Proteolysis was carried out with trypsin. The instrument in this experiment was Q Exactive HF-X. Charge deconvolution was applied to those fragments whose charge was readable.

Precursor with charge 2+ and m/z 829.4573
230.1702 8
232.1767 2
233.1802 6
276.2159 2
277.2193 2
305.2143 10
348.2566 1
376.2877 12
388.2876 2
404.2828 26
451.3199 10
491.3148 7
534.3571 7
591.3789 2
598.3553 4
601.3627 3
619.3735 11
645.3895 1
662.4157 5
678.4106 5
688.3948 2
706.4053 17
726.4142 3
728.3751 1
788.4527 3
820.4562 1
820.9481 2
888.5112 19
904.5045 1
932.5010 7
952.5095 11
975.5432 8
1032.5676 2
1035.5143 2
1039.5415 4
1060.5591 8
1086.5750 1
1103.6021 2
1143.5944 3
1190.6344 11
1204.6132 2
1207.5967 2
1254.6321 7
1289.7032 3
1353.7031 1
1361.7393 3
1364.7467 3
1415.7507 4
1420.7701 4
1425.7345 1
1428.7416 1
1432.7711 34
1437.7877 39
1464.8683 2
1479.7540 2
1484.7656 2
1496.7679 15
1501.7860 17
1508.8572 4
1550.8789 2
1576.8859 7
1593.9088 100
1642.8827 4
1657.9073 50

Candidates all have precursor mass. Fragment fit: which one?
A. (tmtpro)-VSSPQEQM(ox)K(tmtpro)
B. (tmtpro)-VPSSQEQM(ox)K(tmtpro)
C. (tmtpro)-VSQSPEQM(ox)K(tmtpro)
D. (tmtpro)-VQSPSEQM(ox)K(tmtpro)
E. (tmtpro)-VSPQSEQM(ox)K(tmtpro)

Candidate C: (tmtpro)-VSQSPEQM(ox)K(tmtpro). Matching b and y ions: 9 for A, 8 for B, 13 for C, 10 for D and 9 for E.

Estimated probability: 99%
Annotated peaks: precursor (1657.9073), b1 (404.2828), y5-CH4SO (888.5112), b4 (706.4053), a1 (376.2877), y8-CH4SO (1190.6344), b3 (619.3735), y5 (952.5095), y1 (451.3199), whole tag (305.2143), y6-CH4SO (975.5432), b7 (1060.5591), y2-CH4SO (534.3571), y8 (1254.6321), b2 (491.3148), b6 (932.5010), y3-CH4SO (662.4157), a4 (678.4106), y6 (1039.5415), y2 (598.3553), b8-CH4SO (1143.5944), y3 (726.4142), b3-H2O (601.3627), a3 (591.3789), precursor-NH3++ (820.9481), a7 (1032.5676), b4-H2O (688.3948), y7-CH4SO (1103.6021), b8 (1207.5967), precursor-H2O++ (820.4562), a6 (904.5045)